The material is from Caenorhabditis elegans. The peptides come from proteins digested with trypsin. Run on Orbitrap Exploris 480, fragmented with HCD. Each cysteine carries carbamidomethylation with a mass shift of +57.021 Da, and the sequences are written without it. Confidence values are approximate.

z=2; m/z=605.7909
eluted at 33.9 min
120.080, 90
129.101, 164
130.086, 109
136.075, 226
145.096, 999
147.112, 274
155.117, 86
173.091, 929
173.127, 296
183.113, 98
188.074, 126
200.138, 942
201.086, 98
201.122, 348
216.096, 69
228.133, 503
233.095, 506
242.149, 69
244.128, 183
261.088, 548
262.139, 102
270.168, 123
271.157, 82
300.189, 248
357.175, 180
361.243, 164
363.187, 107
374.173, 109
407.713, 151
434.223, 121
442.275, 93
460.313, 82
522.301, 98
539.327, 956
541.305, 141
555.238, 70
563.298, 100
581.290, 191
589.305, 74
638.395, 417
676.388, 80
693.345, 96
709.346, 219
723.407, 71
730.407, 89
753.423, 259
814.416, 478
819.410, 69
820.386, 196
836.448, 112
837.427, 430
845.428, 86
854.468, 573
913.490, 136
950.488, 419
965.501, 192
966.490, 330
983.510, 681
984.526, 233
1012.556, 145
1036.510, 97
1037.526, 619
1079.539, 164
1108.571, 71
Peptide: MELQQFATDK - 99%
Formula: C52H83N13O18S
Precursor mass error: -2.3 ppm
Explained intensity: 22%
Backbone bonds with an ion: 9 of 9
Species: Caenorhabditis elegans
Peaks accounted for:
* 261.088 = b2
* 233.095 = a2
* 950.488 = y8
* 147.112 = y1
* 709.346 = y6
* 820.386 = y7-NH3
* 581.290 = y5
* 244.128 = y2-H2O
* 129.101 = y1-H2O
* 1079.539 = y9
* 434.223 = y4
* 130.086 = y1-NH3
* 374.173 = b3
* 363.187 = y3
* 262.139 = y2
* 120.080 = Imm-F